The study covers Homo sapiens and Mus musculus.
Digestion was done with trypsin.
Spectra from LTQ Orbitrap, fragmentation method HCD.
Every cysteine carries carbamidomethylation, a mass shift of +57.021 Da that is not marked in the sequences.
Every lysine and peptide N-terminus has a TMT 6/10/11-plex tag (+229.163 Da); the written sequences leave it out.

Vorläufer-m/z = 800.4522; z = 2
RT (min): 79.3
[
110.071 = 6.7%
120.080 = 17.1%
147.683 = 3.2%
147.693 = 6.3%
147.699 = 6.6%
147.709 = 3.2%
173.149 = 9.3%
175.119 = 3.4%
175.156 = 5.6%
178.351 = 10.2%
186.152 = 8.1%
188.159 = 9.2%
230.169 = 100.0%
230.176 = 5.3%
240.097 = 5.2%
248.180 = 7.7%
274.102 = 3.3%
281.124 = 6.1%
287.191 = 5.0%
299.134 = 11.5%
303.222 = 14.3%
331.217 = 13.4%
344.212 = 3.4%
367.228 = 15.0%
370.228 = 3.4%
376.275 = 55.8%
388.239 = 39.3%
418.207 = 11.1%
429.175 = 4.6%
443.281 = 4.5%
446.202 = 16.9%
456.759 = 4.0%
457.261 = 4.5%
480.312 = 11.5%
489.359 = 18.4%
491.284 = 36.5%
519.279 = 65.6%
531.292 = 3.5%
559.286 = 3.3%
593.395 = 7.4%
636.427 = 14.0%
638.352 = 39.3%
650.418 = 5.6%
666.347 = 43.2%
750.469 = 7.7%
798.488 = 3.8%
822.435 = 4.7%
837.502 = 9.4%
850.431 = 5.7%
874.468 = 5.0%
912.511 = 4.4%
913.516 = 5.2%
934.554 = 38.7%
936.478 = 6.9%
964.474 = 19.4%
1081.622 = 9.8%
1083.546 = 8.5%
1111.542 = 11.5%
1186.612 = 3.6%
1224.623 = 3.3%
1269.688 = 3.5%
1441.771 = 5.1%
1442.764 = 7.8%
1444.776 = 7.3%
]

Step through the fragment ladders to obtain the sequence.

The precursor ion (m/z 800.4522, charge 2+) has a neutral mass of 1598.890 Da.

Reading from the C-terminal end, the y series starts at water plus a proton (19.018):
y1 376.275: +357.257 = K(+229.16)
y2 489.359: +113.084 = L/I
y3 636.427: +147.068 = F
y4 750.469: +114.042 = N
y5 837.502: +87.033 = S
y6 934.554: +97.052 = P
y7 1081.622: +147.068 = F
y9 1269.688: +188.066 = a gap consistent with G + M, or S + T
Between the last y ion and the whole peptide (MH+): 330.21 = T with the terminal +229.16

b series, reading in from the N-terminus, initial value a proton (1.007):
b1 331.217: +330.210 = T with the terminal +229.16
b2 388.239: +57.022 = G
b3 519.279: +131.040 = M
b4 666.347: +147.068 = F
b6 850.431: +184.084 = a gap consistent with P + S
b7 964.474: +114.043 = N
b8 1111.542: +147.068 = F
b9 1224.623: +113.081 = L/I
MH+ less water exceeds the last b ion by 357.26, corresponding to K(+229.16)

With a calculated mass of 1598.890 Da, TGMFPSNFIK is the matched peptide. The masses do not tell L from I, so that choice is not read from the ladders.

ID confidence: 99%
Assigned peaks:
230.169: cleaved tag
519.279: b3+
376.275: y1+
666.347: b4+
388.239: b2+
638.352: a4+
934.554: y6+
491.284: a3+
964.474: b7+
489.359: y2+
120.080: immonium F
446.202: int. FPSN
303.222: a1+
636.427: y3+
331.217: b1+
1111.542: b8+
299.134: int. PSN
1081.622: y7+
837.502: y5+
1083.546: a8+
750.469: y4+
936.478: a7+
281.124: int. PSN-H2O
850.431: b6+
822.435: a6+
1269.688: y9+
370.228: b2-H2O+
559.286: int. PSNFI
1224.623: b9+